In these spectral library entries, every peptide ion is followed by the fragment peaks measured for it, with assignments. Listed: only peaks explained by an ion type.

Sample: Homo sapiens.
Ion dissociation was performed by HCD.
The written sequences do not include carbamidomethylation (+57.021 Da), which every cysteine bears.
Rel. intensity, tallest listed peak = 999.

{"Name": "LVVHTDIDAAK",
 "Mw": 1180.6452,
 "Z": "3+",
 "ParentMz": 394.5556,
 "mz": [110.072,129.103,130.087,147.113,185.165,187.072,199.072,200.139,201.124,209.140,213.160,217.082,218.151,237.136,239.114,289.187,336.201,354.142,404.212,426.715,435.719,445.195,453.211,476.249,485.253,517.302,632.323,733.372,870.432],
 "h": [999,693,459,621,554,57,50,88,112,108,91,52,242,336,126,243,99,54,119,338,347,52,52,104,59,125,130,362,100],
 "ann": ["Imm-H","y1-18","y1-17","y1","a2","int DA","int TD-18","y2-18","y2-17","int VH-28","b2","int TD","y2","int VH","int HT","y3","int VVH","int HTD","y4","y8-18^2+","y8^2+","int TDID","int VHTD","y9-18^2+","y9^2+","y5","y6","y7","y8"]}
ID confidence: 0.99